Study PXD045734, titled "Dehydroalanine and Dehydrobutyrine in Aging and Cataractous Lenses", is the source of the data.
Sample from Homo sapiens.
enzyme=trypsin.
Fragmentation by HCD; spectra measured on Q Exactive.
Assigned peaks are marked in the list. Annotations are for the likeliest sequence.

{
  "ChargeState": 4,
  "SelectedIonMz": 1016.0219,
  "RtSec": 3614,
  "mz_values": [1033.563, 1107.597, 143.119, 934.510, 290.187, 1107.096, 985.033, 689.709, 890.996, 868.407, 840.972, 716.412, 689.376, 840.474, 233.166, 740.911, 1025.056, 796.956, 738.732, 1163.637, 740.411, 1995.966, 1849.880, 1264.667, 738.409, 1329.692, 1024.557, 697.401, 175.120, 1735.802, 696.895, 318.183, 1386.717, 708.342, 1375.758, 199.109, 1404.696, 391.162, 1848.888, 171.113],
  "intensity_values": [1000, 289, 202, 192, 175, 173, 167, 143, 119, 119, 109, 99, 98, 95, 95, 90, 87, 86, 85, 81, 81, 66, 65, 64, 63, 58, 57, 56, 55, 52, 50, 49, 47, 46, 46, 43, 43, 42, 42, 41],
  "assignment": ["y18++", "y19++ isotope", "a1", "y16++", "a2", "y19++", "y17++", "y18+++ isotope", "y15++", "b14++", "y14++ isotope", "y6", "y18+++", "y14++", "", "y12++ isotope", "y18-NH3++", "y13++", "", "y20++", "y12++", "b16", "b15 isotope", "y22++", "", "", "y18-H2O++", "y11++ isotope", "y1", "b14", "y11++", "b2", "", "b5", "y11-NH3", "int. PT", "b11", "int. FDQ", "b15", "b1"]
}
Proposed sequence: [Carbamidomethyl]-LFDQFFGEHLLESDLFPTSTSLSPFYLRPPSFLR
P(correct): 0.85
Close rivals: none of these (confidence 0.15)
Modified residues: carbamidomethylation on the N-terminus | Molecular formula: C193H278N44O53 | Calculated mass: 4060.0411 Da | Share of listed intensity explained: 92% | Bond coverage: 17 of 33 | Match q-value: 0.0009 | Source protein: Alpha-crystallin B chain (CRYAB, P02511) | Residues: 23-56 | Organism: Homo sapiens | Measured neutral mass: 4060.058 Da | Order not fixed by the main ion series: D3-F5, F6-L11, S13-D14, P24-R28, P29-L33